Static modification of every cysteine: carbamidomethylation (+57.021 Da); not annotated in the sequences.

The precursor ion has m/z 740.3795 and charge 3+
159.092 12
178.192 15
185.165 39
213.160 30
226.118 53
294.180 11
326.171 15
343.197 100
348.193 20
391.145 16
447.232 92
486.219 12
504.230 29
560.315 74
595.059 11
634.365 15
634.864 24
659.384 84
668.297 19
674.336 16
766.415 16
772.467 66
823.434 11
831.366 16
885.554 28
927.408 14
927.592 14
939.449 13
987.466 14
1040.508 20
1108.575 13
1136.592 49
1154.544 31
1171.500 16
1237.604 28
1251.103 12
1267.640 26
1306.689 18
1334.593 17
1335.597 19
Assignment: TSSDLPSPQGSNYLIVLGSQR
Confidence: 0.99
Next best: none
Elemental formula: C95H155N27O34 | Theoretical neutral mass: 2218.1230 Da | Bonds covered: 8 of 20 | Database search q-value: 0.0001 | Protein: Pyridoxal kinase (PDXK, O00764) | Organism: Homo sapiens | Precursor neutral mass: 2218.117 Da | Cleavage: one end was not made by the enzyme | Residues the ladder does not order: T1-D4, P6-S7, P8-Y13, G18-R21
Ion assignments:
mz,ion
185.165,internal-IV-CO
213.160,internal-IV
226.118,internal-PQ
326.171,internal-DLP
391.145,b4
447.232,y4
486.219,b5-H2O
504.230,b5
560.315,y5
659.384,y6
766.415,y14^2
772.467,y7
885.554,y8
1334.593,b13
1335.597,b13 iso1

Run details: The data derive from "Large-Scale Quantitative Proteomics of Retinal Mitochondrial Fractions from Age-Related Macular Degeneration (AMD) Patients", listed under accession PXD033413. Sample origin: Homo sapiens. Conditions of this sample: material: retinal pigment epithelium, organelle-enriched fraction; clinical group: early AMD (Minnesota Grading System stage 2). The digestion used trypsin. The spectra were recorded on Orbitrap Fusion Lumos.